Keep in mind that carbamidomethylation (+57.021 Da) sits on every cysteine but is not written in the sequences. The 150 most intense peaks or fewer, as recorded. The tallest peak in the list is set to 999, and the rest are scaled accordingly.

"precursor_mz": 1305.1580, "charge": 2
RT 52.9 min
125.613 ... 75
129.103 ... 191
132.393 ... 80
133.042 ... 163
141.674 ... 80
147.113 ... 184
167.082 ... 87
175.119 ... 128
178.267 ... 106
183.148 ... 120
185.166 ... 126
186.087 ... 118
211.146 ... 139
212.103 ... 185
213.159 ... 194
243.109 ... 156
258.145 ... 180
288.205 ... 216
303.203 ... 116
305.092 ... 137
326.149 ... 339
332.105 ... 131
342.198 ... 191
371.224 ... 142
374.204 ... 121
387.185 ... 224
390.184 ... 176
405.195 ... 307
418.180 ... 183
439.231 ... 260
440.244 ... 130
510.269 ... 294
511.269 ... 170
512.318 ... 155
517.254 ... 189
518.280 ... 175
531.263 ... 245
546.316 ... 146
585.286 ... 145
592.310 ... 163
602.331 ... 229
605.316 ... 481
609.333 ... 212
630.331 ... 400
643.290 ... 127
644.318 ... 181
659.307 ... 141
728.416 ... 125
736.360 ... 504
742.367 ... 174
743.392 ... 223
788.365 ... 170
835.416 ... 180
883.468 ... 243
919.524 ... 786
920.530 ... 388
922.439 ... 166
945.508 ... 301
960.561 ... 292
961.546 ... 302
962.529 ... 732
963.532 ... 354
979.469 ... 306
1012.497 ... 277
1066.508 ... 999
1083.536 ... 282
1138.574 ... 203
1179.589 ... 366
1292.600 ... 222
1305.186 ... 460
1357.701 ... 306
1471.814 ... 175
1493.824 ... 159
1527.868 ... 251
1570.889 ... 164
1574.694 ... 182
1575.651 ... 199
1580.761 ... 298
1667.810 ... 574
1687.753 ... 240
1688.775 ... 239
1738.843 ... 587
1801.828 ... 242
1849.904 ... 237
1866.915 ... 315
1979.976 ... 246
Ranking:
1. IVCSGLLQASSSNLISGSVMSIEEK [0.99]
Chemical formula: C109H189N29O40S2; Calculated mass: 2608.3088 Da; Mass error: -2.8 ppm; Matched intensity: 39%; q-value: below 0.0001; Protein match: Prenylcysteine oxidase 1 (Pcyox1, Q9CQF9); Location: 256-280; Precursor neutral mass: 2608.301 Da; Stretches of unproven order: I1-V2, C3-G5, S11-L14
Peaks accounted for: 1066.508: y_10, 1738.843: y_17, 1667.810: y_16, 736.360: y_6, 605.316: y_5, 630.331: b_6, 1179.589: y_11, 1866.915: y_18, 405.195: y_3, 979.469: y_9, 1580.761: y_15, 1012.497: b_10-NH3, 1979.976: y_19, 1849.904: y_18-NH3, 602.331: a_6, 387.185: y_3-H2O, 213.159: b_2, 129.103: y_1-H2O, 517.254: b_5, 147.113: y_1, 258.145: y_2-H2O, 835.416: y_7, 518.280: y_4, 922.439: y_8, 133.042: imm(C(cam)), 305.092: int CSG, 185.166: a_2

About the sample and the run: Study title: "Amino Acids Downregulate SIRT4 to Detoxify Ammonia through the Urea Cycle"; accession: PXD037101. The sample derives from Mus musculus. Experimental condition: material: liver; extract: carbamyl-lysine peptide immunoenrichment. Proteins were digested with trypsin. Tandem mass spectra were obtained on Orbitrap Fusion Lumos by means of HCD fragmentation.